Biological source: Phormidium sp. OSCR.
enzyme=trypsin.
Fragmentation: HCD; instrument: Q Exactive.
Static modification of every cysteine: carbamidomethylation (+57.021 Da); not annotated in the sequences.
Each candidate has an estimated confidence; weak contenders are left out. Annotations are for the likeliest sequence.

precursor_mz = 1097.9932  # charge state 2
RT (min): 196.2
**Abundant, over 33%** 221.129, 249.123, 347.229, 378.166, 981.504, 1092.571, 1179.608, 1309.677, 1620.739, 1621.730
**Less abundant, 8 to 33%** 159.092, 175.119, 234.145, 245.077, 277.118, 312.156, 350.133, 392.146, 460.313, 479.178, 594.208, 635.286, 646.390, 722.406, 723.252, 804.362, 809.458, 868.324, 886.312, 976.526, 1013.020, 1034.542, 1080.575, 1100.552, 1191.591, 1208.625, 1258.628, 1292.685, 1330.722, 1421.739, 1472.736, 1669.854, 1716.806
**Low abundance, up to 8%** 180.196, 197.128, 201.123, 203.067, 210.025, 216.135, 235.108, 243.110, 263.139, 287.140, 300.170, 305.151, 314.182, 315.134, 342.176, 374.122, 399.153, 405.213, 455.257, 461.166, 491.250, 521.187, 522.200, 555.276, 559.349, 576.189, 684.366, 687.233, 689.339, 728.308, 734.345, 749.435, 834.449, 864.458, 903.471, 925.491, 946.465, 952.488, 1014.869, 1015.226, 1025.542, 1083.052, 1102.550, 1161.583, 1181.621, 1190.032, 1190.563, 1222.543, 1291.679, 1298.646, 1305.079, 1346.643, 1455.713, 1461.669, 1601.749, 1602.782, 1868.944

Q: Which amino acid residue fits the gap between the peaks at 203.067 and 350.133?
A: The difference is 147.066, which corresponds to phenylalanine (F), residue mass 147.068.

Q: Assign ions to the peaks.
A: y2 +SK at 234.145, y3 +L at 347.229, y4 +I at 460.313, y5 +W at 646.390, y6 +Y at 809.458, y8 +GD at 981.504, y9 +V at 1080.575, y10 +Q at 1208.625, y11 +T at 1309.677, y12 +Y at 1472.736, y14 +DE at 1716.806, b2 +SD at 203.067, b3 +F at 350.133, b4 +E at 479.178, b5 +D at 594.208, b6 +E at 723.252, b7 +Y at 886.312, y2-H2O at 216.135, y10-NH3 at 1191.591, y11-H2O at 1291.679, y12-NH3 at 1455.713, b4-H2O at 461.166, b5-H2O at 576.189, internal EDE at 374.122, internal DFE at 392.146, internal FEDE at 521.187, internal GDYW at 522.200, imm(W) at 159.092

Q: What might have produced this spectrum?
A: SDFEDEYTQVGDYWILSK (confident, 99%)